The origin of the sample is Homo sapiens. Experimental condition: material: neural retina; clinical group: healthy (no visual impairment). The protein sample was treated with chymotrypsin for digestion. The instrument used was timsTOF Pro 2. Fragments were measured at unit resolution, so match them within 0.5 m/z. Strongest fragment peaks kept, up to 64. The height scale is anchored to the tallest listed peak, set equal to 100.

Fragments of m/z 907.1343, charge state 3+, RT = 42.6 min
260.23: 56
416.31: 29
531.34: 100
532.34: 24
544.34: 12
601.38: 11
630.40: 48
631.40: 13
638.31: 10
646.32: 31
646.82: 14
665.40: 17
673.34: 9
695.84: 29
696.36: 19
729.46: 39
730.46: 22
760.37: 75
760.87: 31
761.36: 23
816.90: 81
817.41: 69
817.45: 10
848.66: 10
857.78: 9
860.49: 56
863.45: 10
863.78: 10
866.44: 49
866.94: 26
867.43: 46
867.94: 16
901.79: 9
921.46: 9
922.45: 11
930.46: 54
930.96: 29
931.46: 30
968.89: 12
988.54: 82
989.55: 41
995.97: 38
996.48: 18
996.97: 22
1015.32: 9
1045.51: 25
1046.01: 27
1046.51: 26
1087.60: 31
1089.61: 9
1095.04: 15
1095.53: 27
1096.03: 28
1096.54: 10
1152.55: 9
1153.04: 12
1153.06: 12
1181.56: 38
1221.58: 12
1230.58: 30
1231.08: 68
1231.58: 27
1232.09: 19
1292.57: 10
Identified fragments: {"y2 +KL": 260.23, "y4 +GV": 416.31, "y5 +D": 531.34, "y6 +V": 630.40, "y7 +V": 729.46, "y8 +M": 860.49, "y9 +Q": 988.54, "y10 +V": 1087.60, "y10++": 544.34, "y12++ +EL": 665.40, "b12++": 646.32, "b13++ +V": 695.84, "b14++ +E": 760.37, "b15++ +L": 816.90, "b16++ +V": 866.44, "b17++ +Q": 930.46, "b18++ +M": 995.97, "b19++ +V": 1046.01, "b20++ +V": 1095.53, "b22++ +DG": 1181.56, "b23++ +V": 1231.08, "b24+++ +K": 863.78, "b17-H2O++": 921.46, "b23-H2O++": 1221.58, "b21++ or y21++": 1152.55, "y5 isotope": 532.34, "y6 isotope": 631.40, "y7 isotope": 730.46, "y9 isotope": 989.55}
Candidates:
* DVSNADRLGFSEVELVQMVVDGVKL	0.99
Error: -3.2 ppm
Bonds covered: 13 of 24
Source protein: Creatine kinase B-type (CKB, P12277)
Position in protein: 335-359
Precursor neutral mass: 2718.381 Da
Order taken from the database: D1-E12